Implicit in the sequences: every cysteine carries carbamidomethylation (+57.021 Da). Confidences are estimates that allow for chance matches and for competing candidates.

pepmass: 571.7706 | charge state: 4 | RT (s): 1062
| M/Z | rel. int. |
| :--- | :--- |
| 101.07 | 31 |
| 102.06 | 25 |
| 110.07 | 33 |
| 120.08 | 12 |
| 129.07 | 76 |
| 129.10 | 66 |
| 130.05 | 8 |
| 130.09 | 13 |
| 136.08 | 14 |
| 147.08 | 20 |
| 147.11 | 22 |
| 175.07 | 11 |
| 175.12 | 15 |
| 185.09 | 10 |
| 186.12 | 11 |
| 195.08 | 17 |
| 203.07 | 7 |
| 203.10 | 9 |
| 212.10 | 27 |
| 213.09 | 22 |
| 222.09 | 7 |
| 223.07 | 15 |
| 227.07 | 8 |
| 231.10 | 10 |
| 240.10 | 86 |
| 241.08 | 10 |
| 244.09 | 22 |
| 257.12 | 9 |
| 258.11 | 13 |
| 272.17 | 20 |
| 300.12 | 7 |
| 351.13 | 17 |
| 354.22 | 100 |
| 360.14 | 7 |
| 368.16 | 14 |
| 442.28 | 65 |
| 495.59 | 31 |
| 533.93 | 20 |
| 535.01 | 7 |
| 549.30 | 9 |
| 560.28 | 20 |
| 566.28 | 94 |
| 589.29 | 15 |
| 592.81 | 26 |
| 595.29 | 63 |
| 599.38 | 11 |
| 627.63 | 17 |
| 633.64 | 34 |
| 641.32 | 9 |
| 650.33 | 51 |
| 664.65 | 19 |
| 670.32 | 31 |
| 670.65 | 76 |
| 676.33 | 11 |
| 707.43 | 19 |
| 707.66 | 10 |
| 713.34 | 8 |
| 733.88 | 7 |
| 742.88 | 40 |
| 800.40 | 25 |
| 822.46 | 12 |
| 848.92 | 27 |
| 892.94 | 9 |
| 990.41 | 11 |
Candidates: {"EQQDSPDGKDSFQDHKGLPR": "99%"}
Calculated monoisotopic mass: 2283.0516 Da
Bond coverage: 14 of 19
Neutral mass: 2283.053 Da
Order taken from the database: E1-Q2, G8-K9, F12-Q13, H15-K16, G17-L18
Ions assigned: 101.07 = imm. Q, 102.06 = a1+, 110.07 = imm. H, 120.08 = imm. F, 175.07 = int. DS-CO, 175.12 = y1+, 185.09 = int. SP, 186.12 = int. GK, 203.07 = int. DS, 213.09 = int. PD, 240.10 = b2-H2O+, 241.08 = b2-NH3+, 244.09 = int. QD, 257.12 = int. QQ, 258.11 = b2+, 272.17 = y2+, 300.12 = int. DSP, 354.22 = y6++, 368.16 = b3-H2O+, 442.28 = y4+, 495.59 = y13+++, 533.93 = y14+++, 549.30 = y9++, 566.28 = y15+++, 592.81 = y10++, 595.29 = y16+++, 633.64 = y17+++, 641.32 = y11-H2O++, 650.33 = y11++, 676.33 = y18+++, 707.43 = y6+, 733.88 = y13-H2O++, 742.88 = y13++, 800.40 = y14++, 822.46 = y7+, 848.92 = y15++

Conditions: Enzyme used for proteolysis: trypsin. Spectrometer: Q Exactive HF-X.